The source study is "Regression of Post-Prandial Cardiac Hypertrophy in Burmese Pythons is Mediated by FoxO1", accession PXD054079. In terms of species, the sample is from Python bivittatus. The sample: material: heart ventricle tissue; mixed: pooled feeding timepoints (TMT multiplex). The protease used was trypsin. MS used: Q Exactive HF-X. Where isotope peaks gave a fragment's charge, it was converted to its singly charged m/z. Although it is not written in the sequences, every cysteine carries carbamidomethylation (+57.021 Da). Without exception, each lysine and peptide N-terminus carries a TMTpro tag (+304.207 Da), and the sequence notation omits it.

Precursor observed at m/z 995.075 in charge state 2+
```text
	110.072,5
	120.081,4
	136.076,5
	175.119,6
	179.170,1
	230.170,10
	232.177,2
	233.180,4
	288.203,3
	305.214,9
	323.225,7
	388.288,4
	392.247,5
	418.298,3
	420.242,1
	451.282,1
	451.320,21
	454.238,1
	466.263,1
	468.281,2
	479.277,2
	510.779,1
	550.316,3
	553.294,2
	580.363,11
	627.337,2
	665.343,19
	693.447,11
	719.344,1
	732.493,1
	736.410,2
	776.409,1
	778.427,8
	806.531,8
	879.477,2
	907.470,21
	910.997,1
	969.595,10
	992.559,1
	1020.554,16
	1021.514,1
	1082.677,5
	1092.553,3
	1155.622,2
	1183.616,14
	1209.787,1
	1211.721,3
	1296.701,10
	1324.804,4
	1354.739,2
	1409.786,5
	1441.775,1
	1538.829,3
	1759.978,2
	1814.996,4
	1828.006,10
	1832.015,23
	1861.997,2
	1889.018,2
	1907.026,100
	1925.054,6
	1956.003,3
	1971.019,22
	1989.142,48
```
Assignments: 1989.142 = parent+, 907.470 = b6+, 451.320 = y1+, 665.343 = b4+, 1020.554 = b7+, 1183.616 = b8+, 580.363 = y2+, 693.447 = y3+, 969.595 = y5+, 1296.701 = b9+, 305.214 = cleaved tag, 806.531 = y4+, 778.427 = b5+, 1082.677 = y6+, 136.076 = imm Y, 392.247 = b1+, 1409.786 = b10+, 1324.804 = y8+, 1211.721 = y7+, 1538.829 = b11+, 550.316 = b3+, 479.277 = b2+, 879.477 = a6+, 1155.622 = a8+, 451.282 = a2+, 992.559 = a7+
Interpretation: SSADIEIYLLEK
Probability: 99%
Runners-up: none found
Modifications: only the fixed ones | Elemental formula: C78[13C]14H151N15[15N]4O28 | Monoisotopic mass: 1988.1327 Da | Share of listed intensity explained: 50% | Peptide ends: one end was not made by the enzyme